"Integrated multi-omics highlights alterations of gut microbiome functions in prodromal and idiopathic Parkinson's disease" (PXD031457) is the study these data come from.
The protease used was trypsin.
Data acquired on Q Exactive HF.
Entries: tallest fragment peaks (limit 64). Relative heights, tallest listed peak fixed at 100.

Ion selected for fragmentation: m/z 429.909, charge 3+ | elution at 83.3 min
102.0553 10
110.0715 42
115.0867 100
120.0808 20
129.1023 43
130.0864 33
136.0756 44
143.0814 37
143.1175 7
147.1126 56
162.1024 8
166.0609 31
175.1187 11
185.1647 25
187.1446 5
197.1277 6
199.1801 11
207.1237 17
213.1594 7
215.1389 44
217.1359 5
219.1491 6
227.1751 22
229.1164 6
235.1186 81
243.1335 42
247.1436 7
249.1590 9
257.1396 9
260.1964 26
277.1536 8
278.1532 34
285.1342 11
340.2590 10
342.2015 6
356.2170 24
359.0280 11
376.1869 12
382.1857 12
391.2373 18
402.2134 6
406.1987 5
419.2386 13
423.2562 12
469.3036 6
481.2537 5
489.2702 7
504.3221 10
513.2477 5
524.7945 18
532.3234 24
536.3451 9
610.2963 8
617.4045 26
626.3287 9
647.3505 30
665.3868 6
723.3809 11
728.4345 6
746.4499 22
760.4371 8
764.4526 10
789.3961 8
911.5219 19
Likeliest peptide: AAPHFVELYLK
Confidence: near certain, 99%
Alternatives: n/a
Modified residues: none
Monoisotopic mass: 1286.7023 Da
Residues whose order the peaks leave open: none
Interpreted peaks:
147.1126,y1 +K
260.1964,y2 +L
423.2562,y3 +Y
536.3451,y4 +L
665.3868,y5 +E
764.4526,y6 +V
911.5219,y7 +F
524.7945,y8^2 +H
143.0814,b2 +AA
129.1023,y1-H2O
130.0864,y1-NH3
746.4499,y6-H2O
115.0867,a2
342.2015,internal VEL
376.1869,internal FVE
382.1857,internal PHF
406.1987,internal ELY
481.2537,internal PHFV
489.2702,internal FVEL
513.2477,internal HFVE
610.2963,internal PHFVE
723.3809,internal PHFVEL
102.0553,Imm-E
110.0715,Imm-H
120.0808,Imm-F
136.0756,Imm-Y